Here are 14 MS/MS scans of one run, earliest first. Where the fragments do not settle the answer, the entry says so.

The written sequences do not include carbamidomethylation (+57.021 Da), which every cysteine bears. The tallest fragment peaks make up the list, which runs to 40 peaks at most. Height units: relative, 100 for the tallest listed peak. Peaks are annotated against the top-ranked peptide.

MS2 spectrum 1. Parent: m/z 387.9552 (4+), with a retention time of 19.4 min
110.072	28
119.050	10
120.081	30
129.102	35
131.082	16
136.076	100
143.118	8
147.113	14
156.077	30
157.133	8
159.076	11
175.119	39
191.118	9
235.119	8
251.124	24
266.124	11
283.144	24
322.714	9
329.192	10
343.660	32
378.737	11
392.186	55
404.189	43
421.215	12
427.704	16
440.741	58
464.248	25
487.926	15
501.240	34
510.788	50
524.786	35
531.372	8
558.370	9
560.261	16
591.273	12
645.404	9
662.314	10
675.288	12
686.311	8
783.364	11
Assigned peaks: 131.08 a2, 159.08 b2, 175.12 y1, 251.12 y5++, 404.19 y4, 440.74 b9++, 464.25 y14+++, 487.93 y15+++, 501.24 y5, 524.79 b11++
Peptide call: SASRPARPGPAPGGDR
ID confidence: probable, 90%
Other candidates: none close
Share of listed intensity explained: 33%
Protein match: Plectin/eS10 N-terminal domain-containing protein (Esi_0071_0067, D7G639)
Position in protein: 95-110
Protein's organism: Ectocarpus siliculosus
Observed mass: 1547.792 Da
Stretches of unproven order: S3-G9, P10-A11, G13-D15

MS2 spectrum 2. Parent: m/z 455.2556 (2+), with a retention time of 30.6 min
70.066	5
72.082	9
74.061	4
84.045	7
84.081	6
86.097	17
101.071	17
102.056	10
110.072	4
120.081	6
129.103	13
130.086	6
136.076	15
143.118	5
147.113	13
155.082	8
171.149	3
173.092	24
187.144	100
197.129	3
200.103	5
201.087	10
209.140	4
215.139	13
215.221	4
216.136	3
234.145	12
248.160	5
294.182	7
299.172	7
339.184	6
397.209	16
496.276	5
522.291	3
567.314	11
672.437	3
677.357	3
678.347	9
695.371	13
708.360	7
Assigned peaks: 72.08 Imm-V, 74.06 a1, 84.05 Imm-Q-NH3, 84.08 Imm-K-NH3, 86.10 Imm-L/I, 101.07 Imm-Q, 129.10 y1-H2O, 130.09 y1-NH3, 136.08 Imm-Y, 147.11 y1, 187.14 a2, 197.13 b2-H2O, 200.10 int. QA, 215.14 b2, 216.14 y2-H2O, 234.15 y2, 299.17 int. QAV, 339.18 y6-H2O++, 397.21 y3, 496.28 y4, 567.31 y5, 677.36 y6-H2O, 678.35 y6-NH3, 695.37 y6
Peptide call: TLQAVYSK
ID confidence: secure, 99%
Other candidates: none close
Share of listed intensity explained: 75%
Protein match: ZNF598/HEL2 PAH domain-containing protein (Esi_0638_0005, D7G5E7)
Position in protein: 858-865
Protein's organism: Ectocarpus siliculosus
Observed mass: 908.497 Da
Stretches of unproven order: T1-L2

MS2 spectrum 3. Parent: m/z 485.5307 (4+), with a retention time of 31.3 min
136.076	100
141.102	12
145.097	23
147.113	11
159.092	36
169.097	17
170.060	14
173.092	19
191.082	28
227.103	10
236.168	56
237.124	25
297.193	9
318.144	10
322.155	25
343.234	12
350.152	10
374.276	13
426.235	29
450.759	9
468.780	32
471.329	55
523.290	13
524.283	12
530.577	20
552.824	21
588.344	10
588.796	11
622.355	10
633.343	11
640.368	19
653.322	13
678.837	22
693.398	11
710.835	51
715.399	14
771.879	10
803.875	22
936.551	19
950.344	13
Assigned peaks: 147.11 y1, 297.19 b3, 426.24 b4, 468.78 y9++, 523.29 b5, 552.82 y11++, 588.34 y12++, 622.36 b6, 640.37 y6, 693.40 b7, 936.55 y9
Peptide call: KAPEPVAAAPAPAKPAPVEK
ID confidence: secure, 99%
Other candidates: none close
Share of listed intensity explained: 21%
Protein match: Uncharacterized protein (Esi_0311_0009, D7FWQ9)
Position in protein: 106-125
Protein's organism: Ectocarpus siliculosus
Observed mass: 1938.094 Da
Stretches of unproven order: K1-P3, P10-A11, P12-K14, P15-E19

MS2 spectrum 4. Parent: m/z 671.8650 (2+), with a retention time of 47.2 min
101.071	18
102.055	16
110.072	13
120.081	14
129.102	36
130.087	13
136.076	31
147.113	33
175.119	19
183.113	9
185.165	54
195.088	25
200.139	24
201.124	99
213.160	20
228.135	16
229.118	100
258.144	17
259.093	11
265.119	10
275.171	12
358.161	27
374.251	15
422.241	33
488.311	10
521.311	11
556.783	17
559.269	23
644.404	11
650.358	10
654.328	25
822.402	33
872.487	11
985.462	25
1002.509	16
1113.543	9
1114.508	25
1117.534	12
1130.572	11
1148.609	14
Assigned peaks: 101.07 Imm-Q, 102.06 Imm-E, 129.10 y1-H2O, 130.09 y1-NH3, 147.11 y1, 185.17 a2, 213.16 b2, 228.14 int. AGV, 258.14 y2-H2O, 488.31 y4, 556.78 y11-H2O++, 644.40 y6, 1002.51 y10, 1113.54 y11-NH3, 1130.57 y11
Peptide call: IVQDDGAGVVLEK
ID confidence: probable, 90%
Other candidates: none close
Share of listed intensity explained: 32%
Protein match: peptidylprolyl isomerase (CYN, D8LET7)
Position in protein: 191-203
Protein's organism: Ectocarpus siliculosus
Observed mass: 1341.715 Da
Stretches of unproven order: I1-V2, D4-A7, G8-V9, V10-E12
Probable co-eluting peptide: VEEYGDEVFQK, charge 2, m/z 671.81; its peaks: 229.12 b2, 275.17 y2, 358.16 b3, 422.24 y3, 521.31 y4, 822.40 y7, 985.46 y8, 1114.51 y9

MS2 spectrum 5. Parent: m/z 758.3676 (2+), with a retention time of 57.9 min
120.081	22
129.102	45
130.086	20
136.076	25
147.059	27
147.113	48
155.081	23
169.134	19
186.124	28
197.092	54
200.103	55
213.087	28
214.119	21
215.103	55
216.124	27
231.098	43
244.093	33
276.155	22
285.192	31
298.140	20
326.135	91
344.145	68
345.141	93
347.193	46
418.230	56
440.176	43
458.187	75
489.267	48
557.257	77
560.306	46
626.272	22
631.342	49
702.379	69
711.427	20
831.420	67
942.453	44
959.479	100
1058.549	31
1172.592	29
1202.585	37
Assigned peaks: 129.10 y1-H2O, 130.09 y1-NH3, 147.11 y1, 186.12 int. NV-CO, 197.09 b2-H2O, 213.09 int. TE-H2O, 214.12 int. NV, 215.10 b2, 231.10 int. TE, 244.09 int. EN, 276.16 y2, 326.14 b3-H2O, 344.15 b3, 345.14 int. TEN, 347.19 y3, 418.23 y4, 440.18 b4-H2O, 458.19 b4, 489.27 y5, 557.26 b5, 560.31 y6, 631.34 y7, 702.38 y8, 831.42 y9, 942.45 y10-NH3, 959.48 y10, 1058.55 y11, 1172.59 y12
Peptide call: [+42.0106]-ATENVQEAAAAAAEK
ID confidence: secure, 99%
Other candidates: none close
Share of listed intensity explained: 81%
Protein match: CS domain-containing protein (Esi_0000_0477, D8LBI6)
Position in protein: 2-16
Protein's organism: Ectocarpus siliculosus
Observed mass: 1514.721 Da
Stretches of unproven order: A1-T2

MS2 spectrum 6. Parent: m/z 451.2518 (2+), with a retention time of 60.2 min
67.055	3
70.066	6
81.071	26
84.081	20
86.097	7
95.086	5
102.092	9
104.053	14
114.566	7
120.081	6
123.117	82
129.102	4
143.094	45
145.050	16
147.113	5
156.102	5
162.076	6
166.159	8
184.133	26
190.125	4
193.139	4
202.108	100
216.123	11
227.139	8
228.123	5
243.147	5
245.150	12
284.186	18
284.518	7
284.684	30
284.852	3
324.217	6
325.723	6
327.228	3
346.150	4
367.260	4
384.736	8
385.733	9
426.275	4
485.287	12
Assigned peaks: 70.07 Imm-P, 84.08 Imm-K-NH3, 86.10 Imm-L/I, 104.05 Imm-M, 129.10 y1-H2O, 147.11 y1, 385.73 y7++
Peptide call: MPWAGLVK
ID confidence: probable, 90%
Other candidates: none close
Share of listed intensity explained: 12%
Protein match: alkaline phosphatase (Esi_0002_0097, D7FQ12)
Position in protein: 87-94
Protein's organism: Ectocarpus siliculosus
Observed mass: 900.489 Da
Stretches of unproven order: P2-V7

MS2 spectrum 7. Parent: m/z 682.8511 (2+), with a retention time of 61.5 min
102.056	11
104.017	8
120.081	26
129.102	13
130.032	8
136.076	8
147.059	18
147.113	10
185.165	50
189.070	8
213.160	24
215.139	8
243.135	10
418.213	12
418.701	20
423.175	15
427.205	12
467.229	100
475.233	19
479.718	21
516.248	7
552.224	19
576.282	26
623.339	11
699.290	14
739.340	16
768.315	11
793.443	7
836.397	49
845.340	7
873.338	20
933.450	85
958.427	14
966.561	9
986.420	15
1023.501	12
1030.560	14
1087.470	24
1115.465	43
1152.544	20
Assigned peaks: 102.06 Imm-E, 120.08 Imm-F, 129.10 y1-H2O, 147.11 y1, 185.17 a2, 213.16 b2, 623.34 y5, 793.44 y7, 1023.50 y9, 1152.54 y10
Peptide call: VLEDDGIFVETK
ID confidence: probable, 90%
Other candidates: none close
Share of listed intensity explained: 23%
Protein match: Imm downregulated 15 (Esi_0008_0225, D7G761)
Position in protein: 134-145
Protein's organism: Ectocarpus siliculosus
Observed mass: 1363.688 Da
Stretches of unproven order: V1-L2, G6-I7, F8-T11

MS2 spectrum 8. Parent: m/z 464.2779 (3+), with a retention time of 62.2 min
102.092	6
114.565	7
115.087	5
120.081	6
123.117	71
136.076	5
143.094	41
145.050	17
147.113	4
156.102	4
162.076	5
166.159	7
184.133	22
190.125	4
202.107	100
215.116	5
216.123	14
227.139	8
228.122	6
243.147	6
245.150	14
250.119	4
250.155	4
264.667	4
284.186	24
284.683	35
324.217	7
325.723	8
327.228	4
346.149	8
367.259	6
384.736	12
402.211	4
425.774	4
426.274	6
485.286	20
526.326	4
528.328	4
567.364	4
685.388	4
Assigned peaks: 115.09 a2, 120.08 Imm-F, 136.08 Imm-Y, 147.11 y1
Peptide call: AANYPVLIRFVK
ID confidence: uncertain, 50%
Other candidates: other - uncertain, 50%
Observed mass: 1389.812 Da

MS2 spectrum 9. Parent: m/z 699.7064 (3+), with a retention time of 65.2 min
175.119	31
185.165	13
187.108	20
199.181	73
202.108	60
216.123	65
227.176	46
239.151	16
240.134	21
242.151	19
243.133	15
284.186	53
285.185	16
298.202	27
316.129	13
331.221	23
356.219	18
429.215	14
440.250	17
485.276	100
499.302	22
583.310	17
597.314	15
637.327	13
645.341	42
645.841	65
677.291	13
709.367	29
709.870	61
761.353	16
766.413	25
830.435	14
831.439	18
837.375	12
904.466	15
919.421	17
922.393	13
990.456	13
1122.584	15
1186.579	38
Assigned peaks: 199.18 a2, 227.18 b2, 356.22 b3, 429.22 int. LEW, 485.28 y5, 761.35 y7, 766.41 b6-NH3, 919.42 y9, 990.46 y10, 1122.58 y12-CH4SO, 1186.58 y12
Peptide call: LLEWLQKPVASAM[+15.9949]EPPGSK
ID confidence: probable, 90%
Other candidates: none close
Share of listed intensity explained: 33%
Protein match: Uncharacterized protein (Esi_0380_0002, D7FZN4)
Position in protein: 374-392
Protein's organism: Ectocarpus siliculosus
Observed mass: 2096.097 Da
Stretches of unproven order: W4-K7, P8-V9, S11-A12, M13-E14, P15-K19

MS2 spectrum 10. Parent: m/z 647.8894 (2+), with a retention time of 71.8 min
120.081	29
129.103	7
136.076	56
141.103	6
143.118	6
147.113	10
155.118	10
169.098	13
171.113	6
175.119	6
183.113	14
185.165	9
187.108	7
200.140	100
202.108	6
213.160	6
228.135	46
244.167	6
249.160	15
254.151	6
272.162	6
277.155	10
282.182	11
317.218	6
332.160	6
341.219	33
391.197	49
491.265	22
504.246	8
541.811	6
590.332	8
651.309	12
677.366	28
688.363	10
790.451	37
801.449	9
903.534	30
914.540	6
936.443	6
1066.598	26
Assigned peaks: 175.12 y1, 185.17 a2, 213.16 b2, 541.81 y10++, 688.36 y6, 801.45 y7, 914.54 y8
Peptide call: VLPALLSSPELR
ID confidence: probable, 90%
Other candidates: none close
Share of listed intensity explained: 8%
Protein match: Uncharacterized protein (Esi_0210_0032, D8LIB9)
Position in protein: 82-93
Protein's organism: Ectocarpus siliculosus
Observed mass: 1293.764 Da
Stretches of unproven order: V1-L2, P3-A4, S7-L11

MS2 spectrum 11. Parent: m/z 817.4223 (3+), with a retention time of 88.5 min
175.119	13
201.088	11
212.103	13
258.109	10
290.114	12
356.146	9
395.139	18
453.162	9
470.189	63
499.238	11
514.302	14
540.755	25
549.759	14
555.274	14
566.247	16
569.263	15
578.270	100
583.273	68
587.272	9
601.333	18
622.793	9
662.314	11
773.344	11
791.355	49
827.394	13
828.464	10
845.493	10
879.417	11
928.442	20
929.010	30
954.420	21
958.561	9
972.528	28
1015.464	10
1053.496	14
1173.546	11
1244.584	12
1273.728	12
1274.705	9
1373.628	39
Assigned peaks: 175.12 y1, 514.30 y4, 601.33 y5, 828.46 y7
Peptide call: VVAGASAVVFCASGFAQNLSPIER
ID confidence: uncertain, 60%
Other candidates: other - uncertain, 40%
Observed mass: 2449.245 Da

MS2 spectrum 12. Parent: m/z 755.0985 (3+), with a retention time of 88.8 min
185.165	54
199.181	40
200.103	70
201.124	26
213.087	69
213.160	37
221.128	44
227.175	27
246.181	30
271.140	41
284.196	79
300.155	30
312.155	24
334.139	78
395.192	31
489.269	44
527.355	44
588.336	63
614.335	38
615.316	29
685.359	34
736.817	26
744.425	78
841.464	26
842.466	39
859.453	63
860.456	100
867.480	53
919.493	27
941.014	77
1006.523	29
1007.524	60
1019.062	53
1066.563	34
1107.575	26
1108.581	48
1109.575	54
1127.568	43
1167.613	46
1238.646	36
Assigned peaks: 199.18 a2, 227.18 b2, 284.20 b3, 867.48 y16++, 941.01 y17++, 1019.06 y19++
Peptide call: ILGVFGTELLIPDAEGRLPPR
ID confidence: probable, 90%
Other candidates: none close
Share of listed intensity explained: 18%
Protein match: Uncharacterized protein (Esi_0149_0035, D7FKV4)
Position in protein: 148-168
Protein's organism: Ectocarpus siliculosus
Observed mass: 2262.274 Da
Stretches of unproven order: G6-R21

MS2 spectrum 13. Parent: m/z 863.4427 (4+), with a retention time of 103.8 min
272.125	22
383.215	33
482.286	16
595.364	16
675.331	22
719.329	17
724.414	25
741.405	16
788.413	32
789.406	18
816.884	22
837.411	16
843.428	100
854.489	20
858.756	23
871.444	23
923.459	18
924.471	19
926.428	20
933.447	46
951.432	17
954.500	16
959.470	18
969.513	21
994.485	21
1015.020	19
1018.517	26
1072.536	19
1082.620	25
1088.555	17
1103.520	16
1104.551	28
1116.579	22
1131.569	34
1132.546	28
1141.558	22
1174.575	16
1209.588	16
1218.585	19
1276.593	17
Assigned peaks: 675.33 y6, 741.41 b7, 788.41 y7, 1116.58 y10, 1209.59 b23-H2O++, 1218.59 b23++
Peptide call: TFPVPQAPHTGDGLFEGEIIEVTQVLENEGVK
ID confidence: uncertain, 60%
Other candidates: other - uncertain, 40%
Observed mass: 3449.742 Da

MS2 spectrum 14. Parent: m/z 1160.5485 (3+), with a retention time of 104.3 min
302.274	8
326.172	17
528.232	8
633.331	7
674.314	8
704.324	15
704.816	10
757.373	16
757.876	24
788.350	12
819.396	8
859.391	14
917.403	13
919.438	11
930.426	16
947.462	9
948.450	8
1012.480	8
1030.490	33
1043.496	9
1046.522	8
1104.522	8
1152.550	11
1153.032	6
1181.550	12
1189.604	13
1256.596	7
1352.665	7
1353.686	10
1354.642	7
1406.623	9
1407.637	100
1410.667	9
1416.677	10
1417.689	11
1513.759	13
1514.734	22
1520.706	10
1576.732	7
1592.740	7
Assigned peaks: 528.23 int. PSVDE, 674.31 b6, 704.32 y12++, 917.40 b9, 919.44 y8, 1012.48 b10-H2O, 1030.49 b10, 1181.55 y10, 1407.64 y12, 1410.67 b14-H2O, 1520.71 y13
Peptide call: M[+15.9949]LQDGIDGAIPSVDELM[+15.9949]AAIPEFDQDTDIATR
ID confidence: uncertain, 60%
Other candidates: other - uncertain, 40%
Observed mass: 3478.624 Da

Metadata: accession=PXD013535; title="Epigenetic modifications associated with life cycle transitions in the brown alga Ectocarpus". Species: Ectocarpus siliculosus. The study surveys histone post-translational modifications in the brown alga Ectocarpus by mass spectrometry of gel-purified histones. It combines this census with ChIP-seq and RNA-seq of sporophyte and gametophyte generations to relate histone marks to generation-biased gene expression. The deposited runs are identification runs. Histones acid-extracted from isolated nuclei, TCA-precipitated, separated on 14% SDS-PAGE; bands excised and digested with trypsin/LysC (or chymotrypsin, ArgC, elastase); nanoLC-MS/MS on Q Exactive HF-X or TripleTOF 6600, Mascot search. The peptides result from digestion with trypsin. These are HCD spectra acquired on Q Exactive HF-X.